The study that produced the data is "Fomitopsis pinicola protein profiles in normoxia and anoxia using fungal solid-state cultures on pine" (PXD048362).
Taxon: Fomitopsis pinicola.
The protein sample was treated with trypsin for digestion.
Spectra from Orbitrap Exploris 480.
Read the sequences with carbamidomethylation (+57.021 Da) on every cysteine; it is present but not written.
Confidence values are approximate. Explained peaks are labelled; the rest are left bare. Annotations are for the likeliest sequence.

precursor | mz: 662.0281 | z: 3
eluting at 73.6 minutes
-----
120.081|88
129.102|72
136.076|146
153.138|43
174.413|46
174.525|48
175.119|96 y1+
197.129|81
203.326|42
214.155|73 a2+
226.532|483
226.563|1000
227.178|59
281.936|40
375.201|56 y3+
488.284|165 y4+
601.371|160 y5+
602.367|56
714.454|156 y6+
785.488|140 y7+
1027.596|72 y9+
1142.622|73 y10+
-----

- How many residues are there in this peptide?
  17 residues long.

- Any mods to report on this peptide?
  Nope.

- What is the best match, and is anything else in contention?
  {"QLTDQQKDELALLIAER": "99%"}

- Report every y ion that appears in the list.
  y1, y3, y4, y5, y6, y7, y9 and y10.

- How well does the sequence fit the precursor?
  The mass error is -0.6 ppm, as the calculated m/z is 662.0285.

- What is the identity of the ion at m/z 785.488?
  m/z 785.488 is y7+: the last 7 residues (ALLIAER), charge 1+.